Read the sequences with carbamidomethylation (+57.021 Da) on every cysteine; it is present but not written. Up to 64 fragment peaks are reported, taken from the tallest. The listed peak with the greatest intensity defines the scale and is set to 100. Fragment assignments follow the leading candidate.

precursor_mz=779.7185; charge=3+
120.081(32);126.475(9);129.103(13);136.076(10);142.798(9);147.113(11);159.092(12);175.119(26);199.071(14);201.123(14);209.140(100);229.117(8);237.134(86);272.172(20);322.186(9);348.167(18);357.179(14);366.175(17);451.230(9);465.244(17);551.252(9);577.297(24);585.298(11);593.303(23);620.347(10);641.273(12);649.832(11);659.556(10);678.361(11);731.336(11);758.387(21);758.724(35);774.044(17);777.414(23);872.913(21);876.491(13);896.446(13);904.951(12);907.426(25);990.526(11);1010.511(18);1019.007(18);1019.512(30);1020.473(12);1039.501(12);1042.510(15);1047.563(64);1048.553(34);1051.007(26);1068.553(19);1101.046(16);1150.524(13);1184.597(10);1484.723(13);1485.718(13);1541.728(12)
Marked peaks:
  175.119 y1 +R
  451.230 y3 +FE
  678.361 y5 +NL
  777.414 y6 +V
  876.491 y7 +V
  990.526 y8 +N
  1047.563 y9 +G
  1184.597 y10 +H
  649.832 y11++ +N
  1484.723 y13 +AD
  872.913 y15++ +IM(+15.99)
  1051.007 y18++ +EVQ
  237.134 b2 +HV
  366.175 b3 +E
  465.244 b4 +V
  593.303 b5 +Q
  1039.501 b9
  731.336 b13++
  1019.007 y18-CH4SO++
  1042.510 y18-NH3++
  348.167 b3-H2O
  907.426 b8-NH3
  209.140 a2
  758.387 precursor-CH4SO+++
  774.044 precursor-NH3+++
  201.123 int. VE-CO
  229.117 int. VE
  357.179 int. EVQ
  120.081 Imm-F
  758.724 precursor-CH4SO+++ isotope
  1019.512 y18-CH4SO++ isotope
  1485.718 y13 isotope
First choice: HVEVQIM(+15.99)ADNHGNVVNLFER
Chance of being right: 0.99
PTMs: oxidation on M7
Precursor mass error: +0.2 ppm
Intensity explained: 70%
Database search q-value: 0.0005
From protein: Biotin carboxylase (lpg1829, Q5ZUG9)
Protein positions: 231-250
Species: Legionella pneumophila
Measured neutral mass: 2336.134 Da
Order not fixed by the main ion series: H1-V2, I6-M7, A8-D9, N16-L17, F18-E19

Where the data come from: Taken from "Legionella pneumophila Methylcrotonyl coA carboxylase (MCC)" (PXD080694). The study covers Legionella pneumophila subsp. pneumophila and Legionella pneumophila subsp. pneumophila str. Philadelphia 1. The sample: strain: Philadelphia 1 (ATCC 33152); extract: StrepXT affinity purification, SDS-PAGE gel band. Digestion of the proteins employed trypsin. Acquisition instrument: Orbitrap Exploris 240.